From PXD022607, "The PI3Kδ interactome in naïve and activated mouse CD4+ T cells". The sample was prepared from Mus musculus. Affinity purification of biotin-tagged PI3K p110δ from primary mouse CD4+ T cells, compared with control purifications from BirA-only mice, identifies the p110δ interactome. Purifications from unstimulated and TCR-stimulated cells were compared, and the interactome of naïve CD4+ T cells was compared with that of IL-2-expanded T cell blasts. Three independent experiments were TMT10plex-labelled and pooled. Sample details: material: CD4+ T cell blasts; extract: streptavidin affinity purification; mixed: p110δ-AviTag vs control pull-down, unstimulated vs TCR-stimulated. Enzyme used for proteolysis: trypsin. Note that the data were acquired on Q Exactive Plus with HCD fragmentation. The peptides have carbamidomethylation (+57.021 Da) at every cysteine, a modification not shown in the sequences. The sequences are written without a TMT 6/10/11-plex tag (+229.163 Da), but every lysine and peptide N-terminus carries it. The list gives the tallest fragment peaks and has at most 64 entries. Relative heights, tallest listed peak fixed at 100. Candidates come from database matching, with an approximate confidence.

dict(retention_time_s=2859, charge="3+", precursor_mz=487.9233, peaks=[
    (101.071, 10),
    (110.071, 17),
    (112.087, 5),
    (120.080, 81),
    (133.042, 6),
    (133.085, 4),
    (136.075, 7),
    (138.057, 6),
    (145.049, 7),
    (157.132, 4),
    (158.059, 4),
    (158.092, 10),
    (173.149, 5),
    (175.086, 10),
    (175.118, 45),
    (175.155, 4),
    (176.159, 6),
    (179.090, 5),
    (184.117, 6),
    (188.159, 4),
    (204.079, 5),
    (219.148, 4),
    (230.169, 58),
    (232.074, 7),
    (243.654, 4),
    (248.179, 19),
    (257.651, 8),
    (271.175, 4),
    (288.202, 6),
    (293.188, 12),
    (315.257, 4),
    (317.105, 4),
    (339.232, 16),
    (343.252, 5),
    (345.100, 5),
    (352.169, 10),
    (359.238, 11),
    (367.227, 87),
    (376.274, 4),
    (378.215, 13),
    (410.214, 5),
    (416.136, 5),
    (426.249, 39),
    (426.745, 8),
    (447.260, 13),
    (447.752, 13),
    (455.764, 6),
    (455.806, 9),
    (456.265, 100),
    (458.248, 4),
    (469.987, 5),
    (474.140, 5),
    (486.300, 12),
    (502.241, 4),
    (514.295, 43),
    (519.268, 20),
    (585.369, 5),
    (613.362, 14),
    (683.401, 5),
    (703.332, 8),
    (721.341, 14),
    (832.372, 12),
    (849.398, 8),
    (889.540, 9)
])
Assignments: 175.118 [y1], 288.202 [y2], 359.238 [y3], 519.268 [y4], 721.341 [y5], 849.398 [y6], 367.227 [b1], 184.117 [b1++], 514.295 [b2], 257.651 [b2++], 613.362 [b3], 158.092 [y1-NH3], 271.175 [y2-NH3], 502.241 [y4-NH3], 832.372 [y6-NH3], 339.232 [a1], 486.300 [a2], 585.369 [a3], 204.079 [internal CA-CO], 232.074 [internal CA], 101.071 [imm. Q], 110.071 [imm. H], 112.087 [imm. R-NH3], 120.080 [imm. F], 133.042 [imm. C(cam)], 230.169 [tag ion]
Putative IDs:
* HFVQW[Oxidation]CALR [fairly high]
Precursor error: -4.7 ppm; Backbone bonds with an ion: 8 of 8; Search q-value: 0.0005; Stretches of unproven order: none